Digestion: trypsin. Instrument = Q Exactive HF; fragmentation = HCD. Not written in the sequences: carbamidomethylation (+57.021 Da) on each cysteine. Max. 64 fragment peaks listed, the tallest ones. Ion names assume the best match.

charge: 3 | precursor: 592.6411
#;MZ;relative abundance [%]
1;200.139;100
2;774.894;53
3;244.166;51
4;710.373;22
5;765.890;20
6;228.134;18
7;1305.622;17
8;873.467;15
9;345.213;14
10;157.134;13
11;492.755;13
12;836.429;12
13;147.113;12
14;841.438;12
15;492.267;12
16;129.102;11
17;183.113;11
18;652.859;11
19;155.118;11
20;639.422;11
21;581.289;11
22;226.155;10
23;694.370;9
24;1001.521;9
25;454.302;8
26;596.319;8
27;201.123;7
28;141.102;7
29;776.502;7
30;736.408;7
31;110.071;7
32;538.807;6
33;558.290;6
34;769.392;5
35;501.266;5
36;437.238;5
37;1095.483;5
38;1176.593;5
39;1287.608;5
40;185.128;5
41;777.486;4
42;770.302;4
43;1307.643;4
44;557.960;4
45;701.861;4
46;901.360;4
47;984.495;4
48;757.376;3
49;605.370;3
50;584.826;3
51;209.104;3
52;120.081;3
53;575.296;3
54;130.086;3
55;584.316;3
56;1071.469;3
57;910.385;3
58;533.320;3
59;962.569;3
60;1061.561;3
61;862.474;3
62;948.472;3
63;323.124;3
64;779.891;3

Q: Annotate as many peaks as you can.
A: y1 +K = 147.113; y2 +P = 244.166; y4 +PI = 454.302; y6 +GK = 639.422; y9++ +NWH = 538.807; y10++ +D = 596.319; y11++ +L = 652.859; y12++ +D = 710.373; y13++ +E = 774.894; b2 +NI = 228.134; y1-H2O = 129.102; y1-NH3 = 130.086; y2-H2O = 226.155; y12-NH3++ = 701.861; y13-H2O++ = 765.890; a2 = 200.139; immonium H = 110.071

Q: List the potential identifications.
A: NIEDLDNWHGKPIPK
Est. probability: 0.99
Probable co-eluting peptide: AIQHMLFPTK [z=2] - b2 = 185.128; y3 = 345.213; b5 = 581.289; y5 = 605.370; b6 = 694.370; y6 = 736.408; b7 = 841.438; y7 = 873.467; y8 = 1001.521